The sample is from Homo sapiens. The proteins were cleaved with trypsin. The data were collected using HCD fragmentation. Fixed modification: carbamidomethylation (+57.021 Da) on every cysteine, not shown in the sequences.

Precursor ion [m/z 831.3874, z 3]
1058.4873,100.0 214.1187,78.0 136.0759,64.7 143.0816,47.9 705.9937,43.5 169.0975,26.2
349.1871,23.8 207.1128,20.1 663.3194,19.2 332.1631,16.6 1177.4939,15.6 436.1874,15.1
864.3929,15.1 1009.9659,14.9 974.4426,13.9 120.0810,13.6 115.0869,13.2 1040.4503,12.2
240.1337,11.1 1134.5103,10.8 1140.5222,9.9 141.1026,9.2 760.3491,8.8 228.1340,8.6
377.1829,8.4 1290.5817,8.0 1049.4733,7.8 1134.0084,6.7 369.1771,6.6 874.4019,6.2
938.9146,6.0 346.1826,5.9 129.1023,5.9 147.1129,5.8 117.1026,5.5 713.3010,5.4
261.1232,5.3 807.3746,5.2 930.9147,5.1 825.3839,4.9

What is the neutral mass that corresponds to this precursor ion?
The value is 2491.140 Da, the product of (m/z − 1.00728) and 3.

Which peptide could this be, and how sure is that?
AAAYPAAENTEILHCTETICEK
Match confidence: 99%
Other contenders: none in contention

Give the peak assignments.
a2 at 115.0869 | y1-H2O at 129.1023 | immonium Y at 136.0759 | internal PA-CO at 141.1026 | b2 at 143.0816 | y1 at 147.1129 | internal PA at 169.0975 | b3 at 214.1187 | internal PAA at 240.1337 | internal YP at 261.1232 | internal AYP at 332.1631 | a4 at 349.1871 | internal PAAE at 369.1771 | b4 at 377.1829 | y3 at 436.1874 | y19+++ at 760.3491 | p-H2O+++ at 825.3839 | y14++ at 874.4019 | y15++ at 938.9146 | y16++ at 974.4426 | y17++ at 1009.9659 | y8 at 1040.4503 | y18-H2O++ at 1049.4733 | y18++ at 1058.4873 | y9 at 1177.4939 | y10 at 1290.5817